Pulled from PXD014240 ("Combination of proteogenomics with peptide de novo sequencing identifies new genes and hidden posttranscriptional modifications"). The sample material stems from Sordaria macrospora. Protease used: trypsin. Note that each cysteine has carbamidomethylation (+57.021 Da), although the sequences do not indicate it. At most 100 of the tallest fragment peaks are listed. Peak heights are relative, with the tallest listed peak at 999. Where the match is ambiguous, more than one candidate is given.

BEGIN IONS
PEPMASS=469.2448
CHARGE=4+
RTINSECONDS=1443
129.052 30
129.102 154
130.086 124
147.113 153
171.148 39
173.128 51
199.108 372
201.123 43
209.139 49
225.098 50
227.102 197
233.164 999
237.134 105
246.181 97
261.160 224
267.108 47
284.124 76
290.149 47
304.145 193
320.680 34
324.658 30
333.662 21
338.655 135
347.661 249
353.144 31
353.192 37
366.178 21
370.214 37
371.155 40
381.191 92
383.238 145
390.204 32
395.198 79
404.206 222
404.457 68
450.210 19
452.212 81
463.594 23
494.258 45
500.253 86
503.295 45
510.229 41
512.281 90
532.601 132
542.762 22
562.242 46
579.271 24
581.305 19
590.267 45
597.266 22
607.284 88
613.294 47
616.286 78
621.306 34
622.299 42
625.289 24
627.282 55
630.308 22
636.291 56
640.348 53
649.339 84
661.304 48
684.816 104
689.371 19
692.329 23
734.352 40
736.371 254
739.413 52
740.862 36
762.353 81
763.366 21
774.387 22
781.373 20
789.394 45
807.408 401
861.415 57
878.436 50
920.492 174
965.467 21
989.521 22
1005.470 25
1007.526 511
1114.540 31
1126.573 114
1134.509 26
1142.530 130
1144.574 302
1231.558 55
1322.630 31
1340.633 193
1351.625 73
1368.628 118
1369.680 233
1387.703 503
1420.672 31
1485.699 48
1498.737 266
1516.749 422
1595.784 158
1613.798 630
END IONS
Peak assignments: y(1) +K = 147.11; y(2) +V = 246.18; y(3) +H = 383.24; y(4) +E = 512.28; y(5) +H = 649.34; y(6) +S = 736.37; y(7) +A = 807.41; y(7) 2+ = 404.21; y(8) +L = 920.49; y(9) +S = 1007.53; y(10) +H = 1144.57; y(13) +GSV = 1387.70; y(14) +E = 1516.75; y(15) +P = 1613.80; b(2) +IF = 261.16; y(1)-H2O = 129.10; y(1)-NH3 = 130.09; y(7)-H2O = 789.39; y(7)-H2O 2+ = 395.20; y(9)-H2O = 989.52; y(10)-H2O = 1126.57; y(14)-H2O = 1498.74; y(15)-H2O = 1595.78; b(6)-H2O = 613.29; a(2) = 233.16; internal-SL-CO = 173.13; internal-PE-CO = 199.11; internal-SL = 201.12; internal-VH-CO = 209.14; internal-HS = 225.10; internal-PE = 227.10; internal-VH = 237.13; internal-HE = 267.11; internal-PEG = 284.12; internal-EHV = 366.18; internal-PEGS = 371.16; internal-PEGSVH = 607.28
Possible sequences:
1. IFPEGSVHSLASHEHVK [99%]
Elemental formula: C84H128N24O25; Precursor error: +1.0 ppm; Cleavages seen: 13 of 16; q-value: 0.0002; Protein match: Protein-serine/threonine kinase (SMACR_01802, A0A8S9A082); Position in protein: 44-60; Observed mass: 1872.950 Da; Peptide ends: one end was not made by the enzyme